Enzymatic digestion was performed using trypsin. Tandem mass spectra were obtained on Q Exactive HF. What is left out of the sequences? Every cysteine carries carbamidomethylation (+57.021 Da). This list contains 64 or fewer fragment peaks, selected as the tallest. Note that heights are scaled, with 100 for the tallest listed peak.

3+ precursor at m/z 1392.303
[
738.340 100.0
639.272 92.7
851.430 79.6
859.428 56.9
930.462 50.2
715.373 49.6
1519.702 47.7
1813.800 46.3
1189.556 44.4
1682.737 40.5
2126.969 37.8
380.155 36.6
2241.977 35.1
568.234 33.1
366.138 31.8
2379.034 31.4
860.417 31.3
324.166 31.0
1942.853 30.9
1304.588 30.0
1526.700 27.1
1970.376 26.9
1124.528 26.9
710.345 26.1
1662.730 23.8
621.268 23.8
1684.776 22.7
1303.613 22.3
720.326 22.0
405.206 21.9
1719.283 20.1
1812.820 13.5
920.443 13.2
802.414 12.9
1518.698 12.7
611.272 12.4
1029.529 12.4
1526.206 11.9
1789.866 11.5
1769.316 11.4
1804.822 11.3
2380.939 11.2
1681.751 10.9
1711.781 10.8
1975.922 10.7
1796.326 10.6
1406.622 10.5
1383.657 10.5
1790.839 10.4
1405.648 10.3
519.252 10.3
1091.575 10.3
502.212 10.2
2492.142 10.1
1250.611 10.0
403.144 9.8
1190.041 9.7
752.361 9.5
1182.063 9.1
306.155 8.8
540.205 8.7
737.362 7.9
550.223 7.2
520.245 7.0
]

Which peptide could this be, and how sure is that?
  VHSEDAVISADSSTGQVIHDALEMYNTN[+0.9840]CVAGSPVNTER: 95%

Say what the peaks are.
ion	m/z
b3-18	306.155
b3	324.166
internal SEDA	403.144
y3	405.206
y4	519.252
b5-18	550.223
b5	568.234
b6-18	621.268
b6	639.272
a7	710.345
y6	715.373
b7-18	720.326
b7	738.340
y7	802.414
b8	851.430
y8	859.428
b9-18	920.443
y9	930.462
y10	1029.529
b11	1124.528
y11	1189.556
y21^2	1190.041
y12	1304.588
y13	1405.648
y14	1519.702
y28^2	1526.206
y28^2 13C	1526.700
y31^2	1662.730
y15	1682.737
y32^2	1719.283
y16	1813.800
y17	1942.853
y19	2126.969
y20	2241.977
y21	2379.034
y22	2492.142

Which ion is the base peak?
mz=738.340; ion=b7; description=the first 7 residues (VHSEDAV), charge 1+

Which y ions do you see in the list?
y3, y4, y6, y7, y8, y9, y10, y11, y12, y13, y14, y15, y16, y17, y19, y20, y21, y22, y28, y31 and y32.

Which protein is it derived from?
Vitellogenin domain-containing protein (DPMN_192633, A0A9D4BFA6), residues 471 to 509.